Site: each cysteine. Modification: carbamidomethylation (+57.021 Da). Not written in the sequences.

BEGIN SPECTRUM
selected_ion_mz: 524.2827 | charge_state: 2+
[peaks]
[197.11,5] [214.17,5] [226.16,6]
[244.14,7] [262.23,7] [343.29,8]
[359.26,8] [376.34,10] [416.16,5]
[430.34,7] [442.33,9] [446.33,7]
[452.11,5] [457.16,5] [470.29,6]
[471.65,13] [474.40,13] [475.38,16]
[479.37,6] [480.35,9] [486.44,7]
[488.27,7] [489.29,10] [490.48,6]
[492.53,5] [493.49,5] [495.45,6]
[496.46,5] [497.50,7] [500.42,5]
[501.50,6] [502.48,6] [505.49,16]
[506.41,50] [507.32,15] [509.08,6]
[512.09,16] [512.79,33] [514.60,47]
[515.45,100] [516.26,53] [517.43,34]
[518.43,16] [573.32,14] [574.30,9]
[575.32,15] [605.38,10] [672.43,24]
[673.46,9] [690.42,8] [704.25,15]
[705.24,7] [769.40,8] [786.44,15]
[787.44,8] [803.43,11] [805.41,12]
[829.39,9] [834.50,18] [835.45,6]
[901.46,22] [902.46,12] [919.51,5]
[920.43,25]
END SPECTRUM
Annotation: y2 at 262.23, y3 at 376.34, y4 at 475.38, y7 at 834.50, b2 at 214.17, b4 at 474.40, b5 at 573.32, b6 at 672.43, b7 at 786.44, b8 at 901.46, y2-H2O at 244.14, y3-NH3 at 359.26, b2-NH3 at 197.11, b7-NH3 at 769.40, a4 at 446.33, precursor-H2O++ at 515.45, b6 iso1 at 673.46, b7 iso1 at 787.44, y7 iso1 at 835.45, b8 iso1 at 902.46
Suggested sequence: GRPYVVNDK 0.99
Mods: none; Error: -0.0 ppm; Backbone bonds with an ion: 6 of 8; Residues the ladder does not order: G1-R2, P3-Y4

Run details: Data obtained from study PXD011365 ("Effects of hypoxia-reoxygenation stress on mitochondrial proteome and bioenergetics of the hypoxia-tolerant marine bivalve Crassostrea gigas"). Sample: Magallana gigas. Experimental condition: material: gill mitochondria; extract: phosphoprotein-enriched mitochondrial proteins. Proteolytic enzyme: trypsin. Fragment masses are of low resolution, good to about 0.5 m/z.